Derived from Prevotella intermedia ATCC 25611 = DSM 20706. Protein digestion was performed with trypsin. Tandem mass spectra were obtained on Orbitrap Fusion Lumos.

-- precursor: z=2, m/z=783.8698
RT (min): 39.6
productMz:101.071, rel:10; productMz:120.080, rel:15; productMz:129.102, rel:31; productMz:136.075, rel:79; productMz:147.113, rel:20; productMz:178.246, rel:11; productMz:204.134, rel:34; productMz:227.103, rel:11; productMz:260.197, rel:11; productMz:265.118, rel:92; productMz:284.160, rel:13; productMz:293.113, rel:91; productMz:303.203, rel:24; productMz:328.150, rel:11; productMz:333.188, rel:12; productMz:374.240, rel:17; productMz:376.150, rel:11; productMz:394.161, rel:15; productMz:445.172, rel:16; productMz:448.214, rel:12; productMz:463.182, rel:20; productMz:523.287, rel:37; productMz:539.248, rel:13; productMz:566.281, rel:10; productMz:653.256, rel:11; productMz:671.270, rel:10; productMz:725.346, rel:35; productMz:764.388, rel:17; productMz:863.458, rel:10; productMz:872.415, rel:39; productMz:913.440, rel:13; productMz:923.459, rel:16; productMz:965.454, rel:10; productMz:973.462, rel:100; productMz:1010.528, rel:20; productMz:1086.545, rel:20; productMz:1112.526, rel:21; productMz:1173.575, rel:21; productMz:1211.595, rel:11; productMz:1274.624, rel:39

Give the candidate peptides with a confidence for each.
1) YETSITFSDGYVGK	0.99

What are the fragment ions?
120.080 Imm-F
129.102 y1-18
136.075 Imm-Y
147.113 y1
204.134 y2
265.118 a2
293.113 b2
303.203 y3
376.150 b3-18
394.161 b3
463.182 b4-18
523.287 y5
725.346 y7
872.415 y8
973.462 y9
1086.545 y10
1173.575 y11
1274.624 y12

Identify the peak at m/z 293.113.
m/z 293.113: b2, the first 2 residues (YE), charge 1+.

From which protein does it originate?
2,6-beta-D-fructofuranosidase (CTM53_03705, A0AAJ3RS84), residues 635 to 648; the same sequence is also encoded elsewhere (other genes: 13).

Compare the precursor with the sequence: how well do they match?
Error +0.1 ppm vs. calculated m/z 783.8698.